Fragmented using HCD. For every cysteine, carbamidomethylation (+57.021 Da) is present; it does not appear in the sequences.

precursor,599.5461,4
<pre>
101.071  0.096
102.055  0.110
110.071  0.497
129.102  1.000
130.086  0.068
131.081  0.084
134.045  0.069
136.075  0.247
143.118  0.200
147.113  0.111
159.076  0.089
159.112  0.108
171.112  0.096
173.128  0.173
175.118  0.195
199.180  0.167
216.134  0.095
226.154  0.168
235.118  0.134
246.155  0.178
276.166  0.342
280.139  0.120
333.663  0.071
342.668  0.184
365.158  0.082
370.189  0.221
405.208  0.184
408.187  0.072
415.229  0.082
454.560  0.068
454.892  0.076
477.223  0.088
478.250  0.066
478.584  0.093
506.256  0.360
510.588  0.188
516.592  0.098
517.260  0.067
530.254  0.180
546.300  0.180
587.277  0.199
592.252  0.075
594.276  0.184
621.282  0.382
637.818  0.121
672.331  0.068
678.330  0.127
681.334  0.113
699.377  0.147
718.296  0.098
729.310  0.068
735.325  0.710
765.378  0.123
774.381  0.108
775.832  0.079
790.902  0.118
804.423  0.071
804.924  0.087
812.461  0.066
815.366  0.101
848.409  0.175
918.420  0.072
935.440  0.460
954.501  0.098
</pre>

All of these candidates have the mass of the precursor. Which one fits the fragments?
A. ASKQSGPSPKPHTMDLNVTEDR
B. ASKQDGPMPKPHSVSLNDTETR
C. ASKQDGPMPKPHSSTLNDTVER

ASKQDGPMPKPHSVSLNDTETR, listed as B. Ion matches (b and y): 4 for A, 22 for B and 14 for C.

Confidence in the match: 99%
Labelled peaks:
101.07: Q immonium
102.06: E immonium
110.07: H immonium
131.08: a2
159.08: b2
175.12: y1
216.13: internal SK
226.15: internal PK
235.12: internal PH
276.17: y2
333.66: b7-H2O++
342.67: b7++
405.21: y3
408.19: b8++
415.23: b4
454.56: b13+++
454.89: b13+++ isotope
506.26: y4
516.59: b15+++
530.25: b5
587.28: b6
621.28: y5
637.82: b12++
672.33: b13-H2O++
678.33: y12++
681.33: b13++
718.30: y6-NH3
735.33: y6
765.38: b15-H2O++
774.38: b15++
790.90: y14++
815.37: b8
848.41: y7
918.42: y8-NH3
935.44: y8